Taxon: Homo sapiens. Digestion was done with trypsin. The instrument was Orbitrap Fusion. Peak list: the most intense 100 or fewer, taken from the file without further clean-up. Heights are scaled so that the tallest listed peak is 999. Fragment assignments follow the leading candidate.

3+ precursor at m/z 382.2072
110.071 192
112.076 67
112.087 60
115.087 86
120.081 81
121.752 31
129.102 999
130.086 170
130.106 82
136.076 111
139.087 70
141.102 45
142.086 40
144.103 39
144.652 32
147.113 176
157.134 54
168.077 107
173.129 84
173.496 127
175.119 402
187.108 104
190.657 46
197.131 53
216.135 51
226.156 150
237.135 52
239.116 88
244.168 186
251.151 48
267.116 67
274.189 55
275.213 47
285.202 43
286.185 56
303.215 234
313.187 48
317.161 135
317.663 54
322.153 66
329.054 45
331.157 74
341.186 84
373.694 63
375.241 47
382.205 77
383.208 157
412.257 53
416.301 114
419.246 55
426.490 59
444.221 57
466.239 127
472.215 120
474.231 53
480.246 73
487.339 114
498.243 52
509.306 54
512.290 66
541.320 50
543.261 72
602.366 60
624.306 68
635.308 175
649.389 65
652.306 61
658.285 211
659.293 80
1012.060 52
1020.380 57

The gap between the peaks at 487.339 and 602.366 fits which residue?
The residue matching the gap of 115.027 is aspartate (D), residue mass 115.027.

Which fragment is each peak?
112.087 imm R-NH3 | 175.119 y1 | 244.168 y4(2+) | 285.202 y2-H2O | 286.185 y2-NH3 | 303.215 y2 | 416.301 y3 | 444.221 a4 | 466.239 y8(2+) | 472.215 b4 | 487.339 y4 | 543.261 b5 | 602.366 y5 | 658.285 b6 | 659.293 b6 iso1

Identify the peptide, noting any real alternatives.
{"GREEADALKR": "99%"}

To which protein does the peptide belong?
Protein FAM83G (FAM83G, A6ND36), residues 673 to 682.

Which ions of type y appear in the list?
y1, y2, y3, y4, y5 and y8.

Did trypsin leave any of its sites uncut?
Number missed: 2, directly after R2 and K9.

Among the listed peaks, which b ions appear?
b4, b5 and b6.